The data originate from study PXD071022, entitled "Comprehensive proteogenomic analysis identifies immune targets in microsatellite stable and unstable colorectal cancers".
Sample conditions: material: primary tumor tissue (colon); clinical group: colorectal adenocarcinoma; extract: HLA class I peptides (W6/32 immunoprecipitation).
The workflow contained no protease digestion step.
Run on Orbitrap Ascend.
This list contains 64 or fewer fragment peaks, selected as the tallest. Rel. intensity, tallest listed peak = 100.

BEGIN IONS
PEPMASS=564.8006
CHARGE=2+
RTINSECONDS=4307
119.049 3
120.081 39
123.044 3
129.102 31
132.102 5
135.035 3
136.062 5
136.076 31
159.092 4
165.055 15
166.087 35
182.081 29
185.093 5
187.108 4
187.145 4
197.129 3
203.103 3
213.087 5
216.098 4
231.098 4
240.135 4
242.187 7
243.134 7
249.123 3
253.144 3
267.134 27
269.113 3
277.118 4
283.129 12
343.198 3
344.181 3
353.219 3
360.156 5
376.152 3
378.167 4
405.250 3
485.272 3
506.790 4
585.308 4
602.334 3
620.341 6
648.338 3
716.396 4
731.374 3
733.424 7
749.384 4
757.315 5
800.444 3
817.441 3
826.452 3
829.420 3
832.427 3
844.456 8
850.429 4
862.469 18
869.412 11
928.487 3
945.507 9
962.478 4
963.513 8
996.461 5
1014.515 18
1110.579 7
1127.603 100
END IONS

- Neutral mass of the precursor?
  M = (m/z − 1.00728) × 2 = 1127.587 Da.

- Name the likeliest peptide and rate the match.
  IKYNTIETF (99%)

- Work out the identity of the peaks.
    120.081 Imm-F
  166.087 y1
  136.076 Imm-Y
  267.134 y2
  862.469 b7
  869.412 y7-H2O
  945.507 b8-H2O
  963.513 b8
  844.456 b7-H2O
  733.424 b6
  242.187 b2
  620.341 b5
  716.396 b6-NH3
  378.167 y3-H2O
  602.334 b5-H2O
  249.123 y2-H2O
  344.181 internal TIE
  405.250 b3

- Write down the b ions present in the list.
  b2, b3, b5, b6, b7 and b8.

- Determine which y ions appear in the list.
  y1 and y2.

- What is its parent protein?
  Activating signal cointegrator 1 complex subunit 3 (ASCC3, Q8N3C0), residues 990 to 998.